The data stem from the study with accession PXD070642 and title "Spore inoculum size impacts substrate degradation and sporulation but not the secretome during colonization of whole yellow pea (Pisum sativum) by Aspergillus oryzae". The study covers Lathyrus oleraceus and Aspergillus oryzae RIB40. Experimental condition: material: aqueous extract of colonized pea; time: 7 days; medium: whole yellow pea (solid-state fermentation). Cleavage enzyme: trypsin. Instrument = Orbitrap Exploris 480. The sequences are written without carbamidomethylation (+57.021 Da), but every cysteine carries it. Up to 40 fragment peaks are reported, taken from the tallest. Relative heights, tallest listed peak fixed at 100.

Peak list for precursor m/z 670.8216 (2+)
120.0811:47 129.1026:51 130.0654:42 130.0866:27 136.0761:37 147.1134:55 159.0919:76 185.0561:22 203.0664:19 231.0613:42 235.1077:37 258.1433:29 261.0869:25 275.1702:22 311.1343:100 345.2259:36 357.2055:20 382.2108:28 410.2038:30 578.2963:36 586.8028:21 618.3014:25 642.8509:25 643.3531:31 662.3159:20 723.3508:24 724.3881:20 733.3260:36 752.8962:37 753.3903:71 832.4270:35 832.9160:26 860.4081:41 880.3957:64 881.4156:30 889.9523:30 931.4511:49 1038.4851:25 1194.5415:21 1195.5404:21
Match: (pyro)-QAQVAHDFWQK
Certainty: near certain, 99%
Modifications: cyclisation to pyroglutamate on the N-terminus | Error: -1.7 ppm | Intensity explained: 53% | Bonds covered: 8 of 10 | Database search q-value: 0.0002 | Source protein: DNA, SC038 (AO090038000364, Q2U2Q2) | Position in protein: 37-47 | Organism: Aspergillus oryzae
Fragment assignments:
b3	311.1343
imm(W)	159.0919
b8	880.3957
y1	147.1134
y1-H2O	129.1026
y7	931.4511
imm(F)	120.0811
y6	860.4081
b7	733.3260
b4	410.2038
y2-NH3	258.1433
a4	382.2108
y1-NH3	130.0866
b6	618.3014
y5	723.3508
y2	275.1702
b10 isotope	1195.5404
b10	1194.5415
parent-NH3²⁺	662.3159